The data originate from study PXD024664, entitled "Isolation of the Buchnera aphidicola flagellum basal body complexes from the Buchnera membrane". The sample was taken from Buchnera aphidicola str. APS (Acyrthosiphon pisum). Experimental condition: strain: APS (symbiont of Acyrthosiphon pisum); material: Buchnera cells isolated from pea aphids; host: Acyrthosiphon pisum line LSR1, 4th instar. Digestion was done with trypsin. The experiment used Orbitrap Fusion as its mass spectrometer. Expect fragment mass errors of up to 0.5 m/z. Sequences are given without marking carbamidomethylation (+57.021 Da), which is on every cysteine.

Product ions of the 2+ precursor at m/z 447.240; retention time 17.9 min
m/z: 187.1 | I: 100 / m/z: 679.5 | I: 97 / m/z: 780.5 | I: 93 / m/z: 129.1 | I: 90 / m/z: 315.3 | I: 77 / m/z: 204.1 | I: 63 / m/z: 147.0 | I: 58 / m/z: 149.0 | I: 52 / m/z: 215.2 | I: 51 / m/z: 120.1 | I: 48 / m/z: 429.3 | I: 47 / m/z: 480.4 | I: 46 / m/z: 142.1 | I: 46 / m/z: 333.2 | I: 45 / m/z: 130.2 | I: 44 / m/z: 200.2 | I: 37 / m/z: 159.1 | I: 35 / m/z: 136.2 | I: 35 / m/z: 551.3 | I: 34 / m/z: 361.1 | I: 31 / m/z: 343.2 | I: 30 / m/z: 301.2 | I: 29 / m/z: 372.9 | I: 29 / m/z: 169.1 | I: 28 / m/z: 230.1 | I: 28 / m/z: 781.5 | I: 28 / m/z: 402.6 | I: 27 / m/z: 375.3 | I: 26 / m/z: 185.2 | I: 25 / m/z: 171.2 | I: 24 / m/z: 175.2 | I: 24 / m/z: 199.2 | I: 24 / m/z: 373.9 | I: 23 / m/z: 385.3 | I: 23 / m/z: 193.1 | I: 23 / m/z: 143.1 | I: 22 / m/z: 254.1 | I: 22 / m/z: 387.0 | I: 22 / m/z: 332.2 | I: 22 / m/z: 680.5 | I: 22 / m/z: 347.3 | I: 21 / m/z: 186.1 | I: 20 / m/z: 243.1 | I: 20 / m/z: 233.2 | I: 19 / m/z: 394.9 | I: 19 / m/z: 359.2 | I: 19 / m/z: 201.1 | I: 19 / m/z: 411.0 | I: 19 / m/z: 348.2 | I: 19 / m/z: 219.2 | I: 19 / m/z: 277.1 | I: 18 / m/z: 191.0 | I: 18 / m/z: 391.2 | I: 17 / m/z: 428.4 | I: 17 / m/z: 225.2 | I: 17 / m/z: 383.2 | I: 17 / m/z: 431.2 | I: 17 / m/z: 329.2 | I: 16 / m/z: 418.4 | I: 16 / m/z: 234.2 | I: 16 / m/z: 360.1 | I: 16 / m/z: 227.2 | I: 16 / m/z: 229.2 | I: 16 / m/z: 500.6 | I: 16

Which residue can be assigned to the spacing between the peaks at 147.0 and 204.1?
The distance between the peaks is 57.1, which fits the residue mass of glycine (G), 57.0.

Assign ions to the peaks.
y1 147.0, y2 204.1, y3 333.2, y4 480.4, y5 551.3, y7 679.5, y8 780.5, b2 215.2, b4 343.2, y1-H2O 129.1, b3-H2O 254.1, a2 187.1, Imm-F 120.1, y7 13C 680.5, y8 13C 781.5

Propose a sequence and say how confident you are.
- ITGAAFEGK 99%

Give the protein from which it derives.
Large ribosomal subunit protein uL10 (rplJ, P57148), residues 108 to 116.